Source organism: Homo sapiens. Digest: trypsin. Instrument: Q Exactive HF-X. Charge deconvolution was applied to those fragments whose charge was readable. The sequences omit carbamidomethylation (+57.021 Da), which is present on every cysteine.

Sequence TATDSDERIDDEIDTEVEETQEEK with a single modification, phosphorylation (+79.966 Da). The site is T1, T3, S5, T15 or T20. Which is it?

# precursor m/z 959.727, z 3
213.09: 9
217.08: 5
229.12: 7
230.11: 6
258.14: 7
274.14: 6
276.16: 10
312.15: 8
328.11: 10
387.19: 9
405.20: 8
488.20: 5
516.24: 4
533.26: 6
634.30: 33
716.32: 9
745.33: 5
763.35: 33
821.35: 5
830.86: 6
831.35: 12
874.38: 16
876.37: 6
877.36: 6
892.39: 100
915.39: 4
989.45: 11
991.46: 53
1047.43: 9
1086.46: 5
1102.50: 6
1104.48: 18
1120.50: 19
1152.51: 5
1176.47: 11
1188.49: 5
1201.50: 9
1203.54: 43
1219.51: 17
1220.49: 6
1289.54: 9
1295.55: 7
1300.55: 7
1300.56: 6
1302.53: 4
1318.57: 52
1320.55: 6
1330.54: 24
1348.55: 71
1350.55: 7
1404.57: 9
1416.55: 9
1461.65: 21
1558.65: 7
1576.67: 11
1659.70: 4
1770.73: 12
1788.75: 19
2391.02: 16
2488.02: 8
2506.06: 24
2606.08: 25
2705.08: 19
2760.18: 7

The modification lies on T15, hence TATDSDERIDDEIDT[Phospho]EVEETQEEK. Ion evidence (y6 at 763.35, y7 at 892.39 and y8 at 991.46) fits T15, not T20. Checked against b10 at 1104.48, b12 at 1348.55 and b13 at 1461.65: T15 fits, no fit for S5. The fragment evidence, b10 at 1104.48, b12 at 1348.55 and b13 at 1461.65, agrees with T15 but not with T3.

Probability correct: 99%
Interpreted peaks:
mz,ion
276.16,y2
405.20,y3
533.26,y4
634.30,y5
763.35,y6
892.39,y7
991.46,y8
1120.50,y9
1416.55,y11
1201.50,y19++
1302.53,y21++
2705.08,y22
274.14,b3
876.37,b8
989.45,b9
1104.48,b10
1219.51,b11
1348.55,b12
1461.65,b13
1576.67,b14
258.14,y2-H2O
387.19,y3-H2O
516.24,y4-NH3
745.33,y6-H2O
874.38,y7-H2O
1102.50,y9-H2O
1203.54,y10-H3PO4
1318.57,y11-H3PO4
716.32,y12-H3PO4++
1152.51,y19-H3PO4++
2391.02,y20-H3PO4
2506.06,y21-H3PO4
1086.46,b10-H2O
1330.54,b12-H2O
1558.65,b14-H2O
1659.70,b15-H3PO4
1788.75,b16-H3PO4
1320.55,a12
217.08,TD internal
229.12,ID internal
230.11,TQ internal
488.20,EETQ internal